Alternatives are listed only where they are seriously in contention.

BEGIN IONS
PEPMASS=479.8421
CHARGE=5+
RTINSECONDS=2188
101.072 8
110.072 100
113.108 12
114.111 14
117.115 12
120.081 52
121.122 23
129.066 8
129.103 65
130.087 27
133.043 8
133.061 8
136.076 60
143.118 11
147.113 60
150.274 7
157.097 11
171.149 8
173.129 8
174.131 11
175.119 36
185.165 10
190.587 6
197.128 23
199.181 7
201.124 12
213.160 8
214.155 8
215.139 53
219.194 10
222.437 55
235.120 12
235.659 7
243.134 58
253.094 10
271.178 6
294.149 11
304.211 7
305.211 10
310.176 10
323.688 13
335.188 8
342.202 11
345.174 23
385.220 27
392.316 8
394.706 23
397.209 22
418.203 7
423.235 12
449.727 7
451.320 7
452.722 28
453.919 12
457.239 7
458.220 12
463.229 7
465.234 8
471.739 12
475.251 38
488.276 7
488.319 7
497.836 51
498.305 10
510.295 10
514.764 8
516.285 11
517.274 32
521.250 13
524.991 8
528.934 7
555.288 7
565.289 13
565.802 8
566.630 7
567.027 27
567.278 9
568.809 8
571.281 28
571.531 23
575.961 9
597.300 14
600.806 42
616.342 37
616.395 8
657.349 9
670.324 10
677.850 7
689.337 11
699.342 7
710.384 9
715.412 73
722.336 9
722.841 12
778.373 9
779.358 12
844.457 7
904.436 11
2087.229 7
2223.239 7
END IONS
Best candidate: IDRLPDKNSSLDHPHC[+57.0215]LSYK
Estimated probability: 0.99
PTMs: carbamidomethylation on C16
Precursor mass error: -0.4 ppm
Cleavages seen: 12 of 19
Order not shown by the fragments: I1-R3, P5-D6, S9-D12, P14-H15
Assigned peaks:
m/z 110.07: imm. H
m/z 129.10: y1-H2O
m/z 130.09: y1-NH3
m/z 133.04: imm. C(cam)
m/z 136.08: imm. Y
m/z 147.11: y1
m/z 201.12: a2
m/z 310.18: y2
m/z 385.22: b3
m/z 397.21: y3
m/z 452.72: y7²⁺
m/z 463.23: internal LDHP
m/z 498.31: b4
m/z 510.30: y4
m/z 521.25: y8²⁺
m/z 555.29: b10-NH3²⁺
m/z 575.96: b15³⁺
m/z 670.32: y5
m/z 677.85: b12²⁺
m/z 710.38: b6
m/z 722.34: y12²⁺
m/z 722.84: y12²⁺ 13C
m/z 779.36: y13²⁺
m/z 904.44: y7

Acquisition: Sample species: Homo sapiens. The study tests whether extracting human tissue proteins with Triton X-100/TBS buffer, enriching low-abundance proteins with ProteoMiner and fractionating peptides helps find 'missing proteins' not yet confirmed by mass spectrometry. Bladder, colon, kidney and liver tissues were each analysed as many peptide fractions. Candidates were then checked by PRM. Cleaved with trypsin. Fragmentation was carried out by HCD.